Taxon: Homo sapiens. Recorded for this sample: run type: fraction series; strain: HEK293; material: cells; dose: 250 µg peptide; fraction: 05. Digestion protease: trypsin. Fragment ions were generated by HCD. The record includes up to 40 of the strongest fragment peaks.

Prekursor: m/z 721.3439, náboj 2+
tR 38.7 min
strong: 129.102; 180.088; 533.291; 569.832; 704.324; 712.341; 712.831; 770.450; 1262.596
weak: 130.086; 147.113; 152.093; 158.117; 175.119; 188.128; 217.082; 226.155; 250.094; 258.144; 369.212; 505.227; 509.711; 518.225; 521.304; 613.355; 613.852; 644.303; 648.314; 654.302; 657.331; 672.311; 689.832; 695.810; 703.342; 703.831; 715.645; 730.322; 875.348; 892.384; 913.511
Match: (+42.01)-HSQYHVDGSLEK
ID confidence: 90%
Chemical formula: C62H92N18O22
Monoisotopic mass: 1440.6634 Da
Error: +6.9 ppm
Intensity explained: 35%
Backbone bonds with an ion: 4 of 11
Order not shown by the fragments: S2-V6, G8-E11
Assignments:
147.113 → y1
533.291 → y5
648.314 → y6
1262.596 → y11
129.102 → y1-H2O
130.086 → y1-NH3
258.144 → y2-H2O
518.225 → b9-H2O(2+)
712.341 → precursor-H2O(2+)
712.831 → precursor-NH3(2+)